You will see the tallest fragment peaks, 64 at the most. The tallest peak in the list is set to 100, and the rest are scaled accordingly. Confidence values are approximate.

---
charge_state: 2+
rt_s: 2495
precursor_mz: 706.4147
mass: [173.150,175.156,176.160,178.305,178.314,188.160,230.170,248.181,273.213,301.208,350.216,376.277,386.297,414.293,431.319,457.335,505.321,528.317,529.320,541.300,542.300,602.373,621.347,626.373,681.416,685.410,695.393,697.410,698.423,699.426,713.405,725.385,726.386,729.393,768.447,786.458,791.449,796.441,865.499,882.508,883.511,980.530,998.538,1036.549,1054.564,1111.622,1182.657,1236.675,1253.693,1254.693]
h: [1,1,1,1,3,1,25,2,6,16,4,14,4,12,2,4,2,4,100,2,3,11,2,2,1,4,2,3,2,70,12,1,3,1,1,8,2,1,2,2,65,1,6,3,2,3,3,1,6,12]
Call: [+229.1629]-ALDPSPPEK[+229.1629]
Probability correct: 99%
PTMs: a TMT 6/10/11-plex tag on the N-terminus and a TMT 6/10/11-plex tag on K9
Chemical formula: C58[13C]8H108N12[15N]2O19
Calculated mass: 1410.8124 Da
Error: +1.7 ppm
Intensity explained: 86%
Bond coverage: 8 of 8
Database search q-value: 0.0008
Specificity: one end was not made by the enzyme
Order not shown by the fragments: none
Peak identities: {"376.277": "y(1)", "505.321": "y(2)", "602.373": "y(3)", "699.426": "y(4)", "350.216": "y(4)^2+", "786.458": "y(5)", "883.511": "y(6)", "998.538": "y(7)", "1111.622": "y(8)", "301.208": "b(1)", "414.293": "b(2)", "529.320": "b(3)", "626.373": "b(4)", "713.405": "b(5)", "1036.549": "b(8)", "681.416": "y(4)-18", "768.447": "y(5)-18", "865.499": "y(6)-18", "980.530": "y(7)-18", "695.393": "b(5)-18", "273.213": "a(1)", "386.297": "a(2)", "685.410": "a(5)", "697.410": "p-18^2+", "230.170": "tag ion"}

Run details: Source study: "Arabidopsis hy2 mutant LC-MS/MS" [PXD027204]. The sample material stems from Arabidopsis thaliana. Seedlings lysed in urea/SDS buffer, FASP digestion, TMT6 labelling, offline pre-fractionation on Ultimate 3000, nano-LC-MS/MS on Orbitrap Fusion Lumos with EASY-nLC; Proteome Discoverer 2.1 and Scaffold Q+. Recorded for this sample: strain: Col-4; material: seedlings; genotype: wild type; medium: half-strength Murashige and Skoog, 1% sucrose, agar; fraction: 5. Digestion enzyme: trypsin. Spectra were acquired by HCD fragmentation; the instrument was Orbitrap Fusion Lumos.